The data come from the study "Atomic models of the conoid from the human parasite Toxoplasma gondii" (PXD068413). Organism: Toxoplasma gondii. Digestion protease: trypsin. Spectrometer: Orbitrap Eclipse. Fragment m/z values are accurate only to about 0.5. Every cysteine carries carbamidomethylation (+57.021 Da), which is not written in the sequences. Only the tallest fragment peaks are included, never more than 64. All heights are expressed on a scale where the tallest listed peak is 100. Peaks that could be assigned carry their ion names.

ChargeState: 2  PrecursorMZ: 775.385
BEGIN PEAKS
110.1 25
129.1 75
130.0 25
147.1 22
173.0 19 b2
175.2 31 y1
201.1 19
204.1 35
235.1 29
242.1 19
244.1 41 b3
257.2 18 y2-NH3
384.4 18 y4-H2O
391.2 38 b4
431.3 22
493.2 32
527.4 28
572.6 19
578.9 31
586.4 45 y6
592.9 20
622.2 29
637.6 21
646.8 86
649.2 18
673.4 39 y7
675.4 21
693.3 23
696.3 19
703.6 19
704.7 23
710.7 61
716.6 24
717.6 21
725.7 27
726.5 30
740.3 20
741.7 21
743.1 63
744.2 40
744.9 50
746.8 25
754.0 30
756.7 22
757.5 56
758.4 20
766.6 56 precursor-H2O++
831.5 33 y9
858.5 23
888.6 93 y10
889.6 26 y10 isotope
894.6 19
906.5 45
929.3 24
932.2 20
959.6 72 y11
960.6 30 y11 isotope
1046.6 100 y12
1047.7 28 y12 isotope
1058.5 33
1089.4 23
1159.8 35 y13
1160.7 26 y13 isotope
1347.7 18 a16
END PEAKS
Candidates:
1) TAAM[+15.9949]LSAGSASPSGAVR (prob. 99%)
Modifications: oxidation on M4
Chemical formula: C62H108N20O24S
Monoisotopic mass: 1548.7566 Da
Backbone bonds with an ion: 10 of 16
Organism: Toxoplasma gondii